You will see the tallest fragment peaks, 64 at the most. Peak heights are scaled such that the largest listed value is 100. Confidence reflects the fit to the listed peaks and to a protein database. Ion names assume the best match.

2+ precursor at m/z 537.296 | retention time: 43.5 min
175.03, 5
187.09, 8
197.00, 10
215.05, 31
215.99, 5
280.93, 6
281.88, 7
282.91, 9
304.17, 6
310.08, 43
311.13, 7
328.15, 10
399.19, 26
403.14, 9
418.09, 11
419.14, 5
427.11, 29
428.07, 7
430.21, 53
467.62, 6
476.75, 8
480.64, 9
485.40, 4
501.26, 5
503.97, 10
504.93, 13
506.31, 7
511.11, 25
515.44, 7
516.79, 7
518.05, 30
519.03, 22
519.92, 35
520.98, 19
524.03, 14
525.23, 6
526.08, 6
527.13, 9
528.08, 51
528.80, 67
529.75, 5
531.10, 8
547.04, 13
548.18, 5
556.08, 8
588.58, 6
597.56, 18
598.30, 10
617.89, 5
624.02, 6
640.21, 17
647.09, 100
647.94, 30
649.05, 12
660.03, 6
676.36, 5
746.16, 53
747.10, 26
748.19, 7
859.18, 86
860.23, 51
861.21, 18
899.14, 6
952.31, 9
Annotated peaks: 175.03 -> y1 +R; 403.14 -> y3 +VE; 518.05 -> y4 +D; 647.09 -> y5 +E; 746.16 -> y6 +V; 859.18 -> y7 +L; 430.21 -> y7^2; 480.64 -> y8^2 +T; 215.05 -> b2 +LT; 328.15 -> b3 +L; 427.11 -> b4 +V; 556.08 -> b5 +E; 899.14 -> b8 +DVE; 197.00 -> b2-H2O; 310.08 -> b3-H2O; 187.09 -> a2; 528.08 -> precursor-H2O^2; 428.07 -> b4+i; 647.94 -> y5+i; 747.10 -> y6+i; 860.23 -> y7+i
Proposed sequence: LTLVEDVER
ID confidence: secure
Modified residues: none | Chemical formula: C46H80N12O17 | Share of listed intensity explained: 56% | Cleavages seen: 7 of 8 | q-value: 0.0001 | Neutral mass: 1072.577 Da

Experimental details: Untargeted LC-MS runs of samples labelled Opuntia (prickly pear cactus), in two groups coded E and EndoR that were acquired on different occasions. enzyme=trypsin. For these spectra the fragmentation method was CID. Expect fragment mass errors of up to 0.5 m/z.